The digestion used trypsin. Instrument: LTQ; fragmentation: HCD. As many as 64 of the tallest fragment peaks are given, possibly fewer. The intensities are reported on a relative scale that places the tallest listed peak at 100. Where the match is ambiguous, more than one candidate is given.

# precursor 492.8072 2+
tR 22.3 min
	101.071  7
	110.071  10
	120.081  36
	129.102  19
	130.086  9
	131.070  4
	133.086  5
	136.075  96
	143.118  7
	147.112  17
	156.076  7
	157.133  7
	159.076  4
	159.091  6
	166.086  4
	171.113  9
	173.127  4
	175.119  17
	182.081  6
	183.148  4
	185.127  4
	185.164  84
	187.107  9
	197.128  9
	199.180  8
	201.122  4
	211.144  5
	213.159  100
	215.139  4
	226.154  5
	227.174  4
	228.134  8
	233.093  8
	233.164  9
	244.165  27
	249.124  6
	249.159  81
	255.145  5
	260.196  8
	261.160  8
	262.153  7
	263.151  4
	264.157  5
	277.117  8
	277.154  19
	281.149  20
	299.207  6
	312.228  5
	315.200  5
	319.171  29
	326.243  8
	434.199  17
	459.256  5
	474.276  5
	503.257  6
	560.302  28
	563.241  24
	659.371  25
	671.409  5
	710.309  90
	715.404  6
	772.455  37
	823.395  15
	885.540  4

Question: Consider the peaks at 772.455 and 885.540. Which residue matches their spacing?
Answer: Difference 113.085, in line with leucine or isoleucine (L/I) (residue mass 113.084).

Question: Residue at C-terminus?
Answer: Lysine, written K.

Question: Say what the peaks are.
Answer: 129.102 y1-H2O, 130.086 y1-NH3, 147.112 y1, 185.164 a2, 213.159 b2, 226.154 y2-H2O, 244.165 y2, 315.200 y3, 326.243 b3, 459.256 y5, 560.302 y6, 659.371 y7, 772.455 y8, 885.540 y9

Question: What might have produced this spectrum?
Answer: VLLVTGSAPK, probability 99%

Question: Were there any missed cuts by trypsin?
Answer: There are none.